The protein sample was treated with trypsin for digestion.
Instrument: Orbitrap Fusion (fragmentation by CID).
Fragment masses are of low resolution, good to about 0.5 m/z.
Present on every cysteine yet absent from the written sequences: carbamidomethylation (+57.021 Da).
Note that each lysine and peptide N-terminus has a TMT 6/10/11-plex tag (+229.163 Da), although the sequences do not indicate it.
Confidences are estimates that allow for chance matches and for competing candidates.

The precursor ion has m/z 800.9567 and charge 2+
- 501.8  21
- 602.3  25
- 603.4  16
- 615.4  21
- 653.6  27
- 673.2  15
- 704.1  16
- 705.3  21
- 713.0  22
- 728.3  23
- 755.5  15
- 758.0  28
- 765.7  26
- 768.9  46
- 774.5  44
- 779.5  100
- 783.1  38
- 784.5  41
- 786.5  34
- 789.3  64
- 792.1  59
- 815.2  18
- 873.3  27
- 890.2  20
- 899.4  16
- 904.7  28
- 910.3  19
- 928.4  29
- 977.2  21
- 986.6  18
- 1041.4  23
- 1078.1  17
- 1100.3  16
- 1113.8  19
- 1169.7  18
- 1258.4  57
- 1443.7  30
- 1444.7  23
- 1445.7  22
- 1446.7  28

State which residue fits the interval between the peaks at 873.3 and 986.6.
Between the peaks lies a gap of 113.3, matching leucine or isoleucine (L/I), for which the residue mass is 113.1.

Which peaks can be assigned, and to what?
673.2 y5; 786.5 y6; 873.3 y7; 986.6 y8; 1100.3 y9; 1258.4 y11; 615.4 b4; 728.3 b5; 815.2 b6; 928.4 b7; 1041.4 b8; 1169.7 b9; 792.1 precursor-H2O 2+

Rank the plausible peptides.
- IGTNLSLIQCPR (0.99)

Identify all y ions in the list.
y5, y6, y7, y8, y9 and y11.

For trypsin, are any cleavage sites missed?
Zero missed sites.